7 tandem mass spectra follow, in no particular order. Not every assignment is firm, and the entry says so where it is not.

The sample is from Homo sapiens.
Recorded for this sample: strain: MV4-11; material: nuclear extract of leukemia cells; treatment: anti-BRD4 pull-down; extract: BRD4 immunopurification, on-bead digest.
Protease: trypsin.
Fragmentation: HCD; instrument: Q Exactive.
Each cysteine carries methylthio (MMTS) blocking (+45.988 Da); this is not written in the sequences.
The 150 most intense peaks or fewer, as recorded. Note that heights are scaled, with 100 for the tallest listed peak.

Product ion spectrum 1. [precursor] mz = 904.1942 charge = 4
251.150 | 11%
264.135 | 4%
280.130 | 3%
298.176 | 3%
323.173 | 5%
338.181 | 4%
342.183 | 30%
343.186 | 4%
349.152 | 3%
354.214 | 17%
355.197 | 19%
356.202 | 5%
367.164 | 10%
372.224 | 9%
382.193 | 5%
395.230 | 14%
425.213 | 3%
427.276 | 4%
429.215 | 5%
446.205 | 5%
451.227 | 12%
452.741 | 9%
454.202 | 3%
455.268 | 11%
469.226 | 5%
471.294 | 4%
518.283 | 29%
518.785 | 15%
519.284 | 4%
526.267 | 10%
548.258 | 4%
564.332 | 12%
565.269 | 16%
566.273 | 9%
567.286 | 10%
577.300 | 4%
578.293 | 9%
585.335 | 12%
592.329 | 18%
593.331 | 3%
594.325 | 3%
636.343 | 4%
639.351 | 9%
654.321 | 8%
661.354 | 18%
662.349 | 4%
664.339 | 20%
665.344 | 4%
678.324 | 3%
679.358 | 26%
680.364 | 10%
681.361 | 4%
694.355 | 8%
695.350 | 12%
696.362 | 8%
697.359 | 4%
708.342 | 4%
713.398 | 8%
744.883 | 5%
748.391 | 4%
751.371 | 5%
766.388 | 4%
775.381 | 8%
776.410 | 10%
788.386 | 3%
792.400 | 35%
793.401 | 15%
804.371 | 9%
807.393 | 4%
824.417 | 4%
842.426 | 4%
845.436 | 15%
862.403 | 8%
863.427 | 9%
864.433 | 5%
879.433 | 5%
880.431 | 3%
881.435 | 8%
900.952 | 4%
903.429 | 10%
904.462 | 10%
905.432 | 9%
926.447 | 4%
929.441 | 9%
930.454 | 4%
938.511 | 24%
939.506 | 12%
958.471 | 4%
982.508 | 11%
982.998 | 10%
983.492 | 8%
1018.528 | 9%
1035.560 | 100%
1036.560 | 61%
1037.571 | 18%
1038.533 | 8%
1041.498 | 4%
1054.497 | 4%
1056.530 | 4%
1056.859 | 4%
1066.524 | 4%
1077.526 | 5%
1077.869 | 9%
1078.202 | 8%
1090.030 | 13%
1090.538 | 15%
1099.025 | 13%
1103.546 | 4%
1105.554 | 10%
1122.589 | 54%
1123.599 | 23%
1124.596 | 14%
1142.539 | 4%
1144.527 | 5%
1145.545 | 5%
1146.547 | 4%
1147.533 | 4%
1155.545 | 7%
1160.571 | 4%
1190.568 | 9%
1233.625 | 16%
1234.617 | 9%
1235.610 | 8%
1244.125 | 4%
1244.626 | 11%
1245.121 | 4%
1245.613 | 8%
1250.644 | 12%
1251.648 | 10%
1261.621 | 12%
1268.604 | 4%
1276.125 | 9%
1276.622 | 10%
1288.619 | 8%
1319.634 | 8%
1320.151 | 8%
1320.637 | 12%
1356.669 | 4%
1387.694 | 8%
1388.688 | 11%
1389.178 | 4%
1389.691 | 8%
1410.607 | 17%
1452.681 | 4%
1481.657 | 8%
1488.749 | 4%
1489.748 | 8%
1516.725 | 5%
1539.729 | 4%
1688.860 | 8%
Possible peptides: {"EAPSPLMIHSPQM(ox)SQFQSLTHQSPPQQNVQPK": "99%"}
Intensity explained: 64%
Cleavages seen: 17 of 31
Observed mass: 3612.748 Da
Interpreted peaks:
1035.560,y9
1036.560,y9 isotope
1122.589,y10
342.183,int(PLM)
518.283,y9++
679.358,int(PLMIHS)
938.511,y8
1123.599,y10 isotope
664.339,int(PPQQNV)
355.197,y3-NH3
592.329,int(PLMIH)
1037.571,y9 2nd isotope
354.214,y3-H2O
565.269,int(PPQQN)
1233.625,y11-NH3
518.785,y9++ isotope
1090.538,y19++ isotope
395.230,int(PSPL)
1124.596,y10 2nd isotope
1090.030,y19++
451.227,int(PPQQ)
695.350,int(PQQNVQ)
1250.644,y11
585.335,y5
1388.688,y12 isotope
455.268,int(PLMI)
1244.626,y22-CH4SO++ isotope
982.508,y17++
1251.648,y11 isotope
1105.554,y10-NH3
567.286,int(PQQNV)
367.164,b4-H2O
1276.622,y22++ isotope
680.364,int(PLMIHS) isotope
526.267,int(PSPLM)
1018.528,y9-NH3
1276.125,y22++
372.224,y3
639.351,int(PSPLMI)
1234.617,y11-NH3 isotope
566.273,int(PPQQN) isotope
1319.634,y23++
696.362,y6-NH3
1387.694,y12
713.398,y6
694.355,y12++
1688.860,y15
1389.691,y12 2nd isotope
1245.613,y22-CH4SO++ 3rd isotope
1489.748,y13 isotope
1288.619,b12
356.202,y3-NH3 isotope
744.883,y13++
469.226,int(MIHS)
323.173,int(PPQ)
429.215,int(SPLM)
382.193,int(MIH)
1160.571,b11
681.361,int(PLMIHS) 2nd isotope
1245.121,y22-CH4SO++ 2nd isotope
665.344,int(PPQQNV) isotope
1488.749,y13
708.342,b7-H2O
697.359,y6-NH3 isotope
519.284,y9++ 2nd isotope
338.181,int(IHS)
1244.125,y22-CH4SO++
577.300,b6-H2O
1054.497,b19-H2O++
471.294,y4
343.186,int(PLM) isotope
958.471,b9-H2O
824.417,y7-NH3
280.130,b3-H2O
593.331,int(PLMIH) isotope
454.202,int(THQS)
298.176,int(SPL)

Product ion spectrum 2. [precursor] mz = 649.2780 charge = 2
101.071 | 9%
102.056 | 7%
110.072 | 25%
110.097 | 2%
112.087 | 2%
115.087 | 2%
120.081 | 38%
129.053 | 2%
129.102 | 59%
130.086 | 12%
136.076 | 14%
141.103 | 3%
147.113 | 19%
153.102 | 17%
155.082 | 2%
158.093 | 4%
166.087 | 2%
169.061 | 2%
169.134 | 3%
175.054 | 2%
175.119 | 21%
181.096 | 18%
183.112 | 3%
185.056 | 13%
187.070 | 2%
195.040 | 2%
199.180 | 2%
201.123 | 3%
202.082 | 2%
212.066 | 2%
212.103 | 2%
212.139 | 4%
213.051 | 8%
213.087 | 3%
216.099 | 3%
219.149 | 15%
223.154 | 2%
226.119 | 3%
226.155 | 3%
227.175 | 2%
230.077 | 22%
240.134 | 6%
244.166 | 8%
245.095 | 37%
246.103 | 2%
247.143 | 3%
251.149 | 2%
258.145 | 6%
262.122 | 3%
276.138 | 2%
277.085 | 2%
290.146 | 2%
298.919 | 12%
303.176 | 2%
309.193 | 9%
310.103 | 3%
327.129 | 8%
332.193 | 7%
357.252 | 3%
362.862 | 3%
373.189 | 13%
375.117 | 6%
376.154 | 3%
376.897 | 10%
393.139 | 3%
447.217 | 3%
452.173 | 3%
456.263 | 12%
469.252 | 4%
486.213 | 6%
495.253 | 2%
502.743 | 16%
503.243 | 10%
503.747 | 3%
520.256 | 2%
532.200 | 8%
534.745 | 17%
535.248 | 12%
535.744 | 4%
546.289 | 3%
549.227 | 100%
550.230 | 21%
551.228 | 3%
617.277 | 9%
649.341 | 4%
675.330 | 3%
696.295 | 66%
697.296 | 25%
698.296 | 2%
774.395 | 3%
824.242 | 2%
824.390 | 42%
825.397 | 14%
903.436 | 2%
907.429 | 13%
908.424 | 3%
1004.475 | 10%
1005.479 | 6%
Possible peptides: {"DNPM(ox)KFPCQR": "99%"}
Intensity explained: 60%
Cleavages seen: 8 of 9
Observed mass: 1296.541 Da
Interpreted peaks:
549.227,y4
696.295,y5
824.390,y6
120.081,F immonium
245.095,int(PM(ox))
697.296,y5 isotope
230.077,b2
175.119,y1
550.230,y4 isotope
534.745,y8++
502.743,y8-CH4SO++
825.397,y6 isotope
907.429,y7-CH4SO
373.189,int(PM(ox)K)
535.248,y8++ isotope
1004.475,y8-CH4SO
503.243,y8-CH4SO++ isotope
101.071,Q immonium
617.277,parent-CH4SO++
213.051,b2-NH3
532.200,y4-NH3
327.129,b3
1005.479,y8-CH4SO isotope
375.117,int(PCQ)
486.213,y7++
158.093,y1-NH3
452.173,y3
310.103,b3-NH3
908.424,y7-CH4SO isotope
551.228,y4 2nd isotope
503.747,y8-CH4SO++ 2nd isotope
698.296,y5 2nd isotope
202.082,a2
212.066,b2-H2O
212.103,int(NP)
303.176,y2
276.138,int(M(ox)K)
520.256,int(PM(ox)KF)
112.087,R-NH3 immonium

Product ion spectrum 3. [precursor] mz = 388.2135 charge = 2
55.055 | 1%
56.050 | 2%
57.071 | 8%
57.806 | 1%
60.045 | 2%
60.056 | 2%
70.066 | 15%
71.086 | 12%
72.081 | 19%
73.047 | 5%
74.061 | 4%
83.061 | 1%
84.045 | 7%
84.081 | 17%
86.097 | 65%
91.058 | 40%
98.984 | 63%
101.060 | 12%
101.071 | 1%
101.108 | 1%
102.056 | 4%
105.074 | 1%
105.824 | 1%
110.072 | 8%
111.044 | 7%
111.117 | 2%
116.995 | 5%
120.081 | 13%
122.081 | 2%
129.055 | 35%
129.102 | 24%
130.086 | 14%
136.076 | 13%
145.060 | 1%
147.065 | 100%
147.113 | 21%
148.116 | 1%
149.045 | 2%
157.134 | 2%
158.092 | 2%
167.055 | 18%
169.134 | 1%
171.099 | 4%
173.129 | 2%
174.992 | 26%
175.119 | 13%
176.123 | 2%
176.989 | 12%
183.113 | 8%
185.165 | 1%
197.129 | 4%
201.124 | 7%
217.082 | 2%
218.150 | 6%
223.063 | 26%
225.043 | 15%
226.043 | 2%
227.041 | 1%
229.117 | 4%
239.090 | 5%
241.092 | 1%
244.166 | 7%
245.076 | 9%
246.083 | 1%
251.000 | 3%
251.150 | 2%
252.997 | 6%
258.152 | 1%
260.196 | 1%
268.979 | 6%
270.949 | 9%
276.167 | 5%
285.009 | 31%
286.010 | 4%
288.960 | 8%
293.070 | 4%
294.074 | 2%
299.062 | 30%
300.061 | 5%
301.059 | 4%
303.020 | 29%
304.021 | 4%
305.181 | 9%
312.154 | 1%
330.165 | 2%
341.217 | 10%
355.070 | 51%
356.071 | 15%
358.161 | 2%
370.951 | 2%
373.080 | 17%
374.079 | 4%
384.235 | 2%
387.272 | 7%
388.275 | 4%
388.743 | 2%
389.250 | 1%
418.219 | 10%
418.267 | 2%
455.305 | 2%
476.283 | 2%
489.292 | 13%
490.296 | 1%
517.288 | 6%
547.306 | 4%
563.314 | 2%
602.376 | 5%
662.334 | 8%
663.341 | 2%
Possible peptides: {"LDELSAK": "90%"}
Intensity explained: 19%
Cleavages seen: 6 of 6
Observed mass: 774.412 Da
Interpreted peaks:
86.097,L/I immonium
129.102,y1-H2O
147.113,y1
84.081,K-NH3 immonium
130.086,y1-NH3
305.181,y3
662.334,y6
201.124,a2
84.045,E-H2O immonium
218.150,y2
102.056,E immonium
229.117,b2
547.306,y5
60.045,S immonium
418.267,y4
358.161,b3
663.341,y6 isotope
330.165,a3
101.108,K immonium
148.116,y1 isotope

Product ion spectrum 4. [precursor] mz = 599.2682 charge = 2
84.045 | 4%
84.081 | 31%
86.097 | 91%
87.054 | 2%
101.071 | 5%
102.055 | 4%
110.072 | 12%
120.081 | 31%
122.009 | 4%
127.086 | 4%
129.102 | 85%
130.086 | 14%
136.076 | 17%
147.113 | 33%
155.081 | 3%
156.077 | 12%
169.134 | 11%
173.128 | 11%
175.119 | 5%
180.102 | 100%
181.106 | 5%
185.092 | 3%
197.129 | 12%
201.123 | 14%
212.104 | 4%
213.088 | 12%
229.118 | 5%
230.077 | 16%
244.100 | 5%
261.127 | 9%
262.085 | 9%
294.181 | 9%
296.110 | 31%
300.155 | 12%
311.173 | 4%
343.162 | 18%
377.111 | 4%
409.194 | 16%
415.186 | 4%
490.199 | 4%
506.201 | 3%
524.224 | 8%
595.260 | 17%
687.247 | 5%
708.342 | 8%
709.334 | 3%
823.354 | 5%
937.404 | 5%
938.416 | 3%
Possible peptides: {"LM(ox)NDIADICK": "99%"}
Intensity explained: 56%
Cleavages seen: 7 of 9
Observed mass: 1196.522 Da
Interpreted peaks:
86.097,L/I immonium
129.102,y1-H2O
147.113,y1
296.110,y2
84.081,K-NH3 immonium
343.162,int(NDI)
595.260,y5
409.194,y3
130.086,y1-NH3
300.155,int(DIA)
197.129,b2-CH4SO
261.127,b2
708.342,y6
524.224,y4
937.404,y8
311.173,b3-CH4SO
377.111,int(M(ox)ND)
415.186,int(DIAD)
490.199,b4
506.201,y4-H2O
87.054,N immonium

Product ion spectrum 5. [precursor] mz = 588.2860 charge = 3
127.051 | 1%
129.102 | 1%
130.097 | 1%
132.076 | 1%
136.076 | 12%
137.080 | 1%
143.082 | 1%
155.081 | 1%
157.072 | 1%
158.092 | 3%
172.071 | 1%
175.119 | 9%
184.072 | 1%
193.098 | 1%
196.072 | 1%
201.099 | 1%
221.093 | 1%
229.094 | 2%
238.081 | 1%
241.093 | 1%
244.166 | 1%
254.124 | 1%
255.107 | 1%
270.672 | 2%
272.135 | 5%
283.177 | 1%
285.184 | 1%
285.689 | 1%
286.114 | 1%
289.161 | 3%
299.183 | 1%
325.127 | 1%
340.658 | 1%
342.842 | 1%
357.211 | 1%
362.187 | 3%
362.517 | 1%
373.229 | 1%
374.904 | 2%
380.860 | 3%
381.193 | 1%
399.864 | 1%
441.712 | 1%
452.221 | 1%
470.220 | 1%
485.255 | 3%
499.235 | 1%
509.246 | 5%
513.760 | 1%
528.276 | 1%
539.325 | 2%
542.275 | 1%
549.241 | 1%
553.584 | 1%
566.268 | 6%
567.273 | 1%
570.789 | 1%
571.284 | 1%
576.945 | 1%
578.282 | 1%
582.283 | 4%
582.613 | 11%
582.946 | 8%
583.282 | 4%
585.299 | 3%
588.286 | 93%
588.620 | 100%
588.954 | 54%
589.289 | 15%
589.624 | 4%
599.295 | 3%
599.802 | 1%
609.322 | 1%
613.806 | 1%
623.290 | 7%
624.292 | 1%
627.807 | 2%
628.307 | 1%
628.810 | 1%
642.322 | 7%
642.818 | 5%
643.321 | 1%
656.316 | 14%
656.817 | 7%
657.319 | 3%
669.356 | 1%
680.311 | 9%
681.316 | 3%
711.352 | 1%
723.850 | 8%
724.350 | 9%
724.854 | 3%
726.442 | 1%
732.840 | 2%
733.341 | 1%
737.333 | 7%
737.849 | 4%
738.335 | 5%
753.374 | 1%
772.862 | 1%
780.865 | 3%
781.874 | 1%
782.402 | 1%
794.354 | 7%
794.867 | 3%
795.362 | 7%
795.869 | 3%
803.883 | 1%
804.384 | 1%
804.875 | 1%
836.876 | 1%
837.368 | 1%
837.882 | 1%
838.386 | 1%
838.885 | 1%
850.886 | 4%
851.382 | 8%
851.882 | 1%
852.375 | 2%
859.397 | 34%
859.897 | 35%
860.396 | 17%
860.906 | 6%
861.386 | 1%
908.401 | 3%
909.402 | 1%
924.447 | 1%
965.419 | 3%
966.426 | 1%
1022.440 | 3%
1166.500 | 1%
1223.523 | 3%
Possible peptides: {"(pyro)-QLLNCLHVITM(ox)YNR": "80%"}
Observed mass: 1761.836 Da
Interpreted peaks:
588.620,parent+++ isotope
588.286,parent+++
588.954,parent+++ 2nd isotope
589.289,parent+++ 3rd isotope
656.316,b11++
136.076,Y immonium
582.613,parent-NH3+++
175.119,y1
582.946,parent-NH3+++ isotope
851.382,b7
656.817,b11++ isotope
272.135,y2-NH3
583.282,parent-NH3+++ 2nd isotope
582.283,parent-H2O+++
737.849,b12++
794.867,b13++
289.161,y2
158.092,y1-NH3
657.319,b11++ 2nd isotope
452.221,y3
137.080,Y immonium isotope

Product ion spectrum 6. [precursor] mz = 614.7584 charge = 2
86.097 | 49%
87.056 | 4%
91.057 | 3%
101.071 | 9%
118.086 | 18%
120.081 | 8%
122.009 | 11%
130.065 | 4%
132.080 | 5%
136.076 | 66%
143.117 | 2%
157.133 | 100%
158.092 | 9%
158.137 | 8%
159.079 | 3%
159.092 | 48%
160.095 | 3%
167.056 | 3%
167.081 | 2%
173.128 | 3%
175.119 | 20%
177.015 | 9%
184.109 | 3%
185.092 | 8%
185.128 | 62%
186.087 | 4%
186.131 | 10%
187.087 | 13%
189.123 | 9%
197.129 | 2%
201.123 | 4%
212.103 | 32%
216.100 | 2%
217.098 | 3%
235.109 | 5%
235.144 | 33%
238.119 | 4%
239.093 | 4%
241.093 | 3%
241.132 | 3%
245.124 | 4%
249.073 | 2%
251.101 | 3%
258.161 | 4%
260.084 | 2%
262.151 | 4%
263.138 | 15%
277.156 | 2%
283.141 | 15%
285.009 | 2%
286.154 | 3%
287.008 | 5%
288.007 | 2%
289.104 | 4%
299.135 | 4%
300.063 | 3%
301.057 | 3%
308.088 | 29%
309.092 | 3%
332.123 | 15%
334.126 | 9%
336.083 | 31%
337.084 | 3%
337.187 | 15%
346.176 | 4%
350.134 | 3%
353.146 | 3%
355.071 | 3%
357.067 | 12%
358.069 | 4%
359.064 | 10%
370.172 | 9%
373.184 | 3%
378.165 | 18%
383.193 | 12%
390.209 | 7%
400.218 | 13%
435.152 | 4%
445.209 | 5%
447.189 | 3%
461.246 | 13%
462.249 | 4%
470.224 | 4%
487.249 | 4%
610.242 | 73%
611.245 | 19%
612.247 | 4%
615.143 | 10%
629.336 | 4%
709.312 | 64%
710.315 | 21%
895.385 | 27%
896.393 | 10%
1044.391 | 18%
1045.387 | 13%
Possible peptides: {"ALCWVCAQSR": "99%"}
Intensity explained: 59%
Cleavages seen: 8 of 9
Observed mass: 1227.502 Da
Interpreted peaks:
157.133,a2
610.242,y5
709.312,y6
185.128,b2
86.097,L/I immonium
159.092,W immonium
336.083,int(CW)
308.088,int(CW-CO)
895.385,y7
710.315,y6 isotope
175.119,y1
611.245,y5 isotope
1044.391,y8
1045.387,y8 isotope
461.246,y4
186.131,b2 isotope
896.393,y7 isotope
158.092,y1-NH3
101.071,Q immonium
334.126,b3
158.137,a2 isotope
390.209,y3
245.124,y2-NH3
435.152,int(CWV)
258.161,int(WV-CO)
262.151,y2
462.249,y4 isotope
612.247,y5 2nd isotope
337.084,int(CW) isotope
286.154,int(WV)
373.184,y3-NH3
160.095,W immonium isotope
309.092,int(CW-CO) isotope
249.073,int(VC)

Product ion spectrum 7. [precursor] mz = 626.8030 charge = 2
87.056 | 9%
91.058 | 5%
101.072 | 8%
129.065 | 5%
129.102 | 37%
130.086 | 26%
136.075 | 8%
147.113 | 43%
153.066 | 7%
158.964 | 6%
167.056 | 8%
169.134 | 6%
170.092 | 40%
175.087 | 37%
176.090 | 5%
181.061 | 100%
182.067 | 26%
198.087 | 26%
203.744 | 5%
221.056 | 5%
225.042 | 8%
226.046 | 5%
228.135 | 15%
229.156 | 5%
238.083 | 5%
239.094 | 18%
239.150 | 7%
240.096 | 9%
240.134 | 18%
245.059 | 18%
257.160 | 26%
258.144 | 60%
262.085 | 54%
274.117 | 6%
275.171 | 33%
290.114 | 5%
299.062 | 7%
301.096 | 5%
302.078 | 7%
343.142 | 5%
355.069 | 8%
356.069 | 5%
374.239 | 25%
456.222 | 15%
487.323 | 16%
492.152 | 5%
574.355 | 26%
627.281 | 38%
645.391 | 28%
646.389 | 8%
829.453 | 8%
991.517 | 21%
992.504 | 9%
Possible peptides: no peptide assigned
Observed mass: 1251.591 Da